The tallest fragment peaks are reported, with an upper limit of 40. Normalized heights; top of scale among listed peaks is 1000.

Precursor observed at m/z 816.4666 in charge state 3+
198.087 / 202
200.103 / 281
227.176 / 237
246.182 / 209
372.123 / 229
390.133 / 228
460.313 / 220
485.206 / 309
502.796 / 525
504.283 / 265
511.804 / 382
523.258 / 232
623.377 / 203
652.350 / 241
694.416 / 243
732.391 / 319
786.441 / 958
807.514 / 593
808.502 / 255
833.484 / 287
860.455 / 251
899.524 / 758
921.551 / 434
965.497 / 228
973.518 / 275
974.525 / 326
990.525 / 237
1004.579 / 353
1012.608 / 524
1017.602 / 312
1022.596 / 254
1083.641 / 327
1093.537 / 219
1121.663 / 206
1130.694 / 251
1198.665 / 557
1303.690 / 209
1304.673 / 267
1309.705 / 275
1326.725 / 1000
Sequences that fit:
  IGLKPAGGLNTVQDALIYYTIVK, 0.99
PTMs: none; Chemical formula: C114H187N27O32; Matched intensity: 60%; Cleavages seen: 13 of 22; From protein: Deoxyribose-phosphate aldolase (deoC, D8DXN3); Measured neutral mass: 2446.378 Da
Explained peaks: {"246.182": "y2 +VK", "460.313": "y4 +TI", "623.377": "y5 +Y", "786.441": "y6 +Y", "899.524": "y7 +I", "1012.608": "y8 +L", "1083.641": "y9 +A", "1198.665": "y10 +D", "1326.725": "y11 +Q", "694.416": "b8", "807.514": "b9 +L", "921.551": "b10 +N", "1022.596": "b11 +T", "511.804": "b11++", "1121.663": "b12 +V", "1309.705": "y11-NH3", "1004.579": "b11-H2O", "502.796": "b11-H2O++", "227.176": "internal-LI"}

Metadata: Taxonomy: Segatella baroniae B14. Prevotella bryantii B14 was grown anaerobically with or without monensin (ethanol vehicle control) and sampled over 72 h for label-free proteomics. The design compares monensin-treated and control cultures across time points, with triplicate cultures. Sample conditions: strain: B14; material: cells; medium: M2-B. Proteins were subjected to digestion with trypsin. Tandem mass spectra were obtained on Q Exactive HF by means of HCD fragmentation.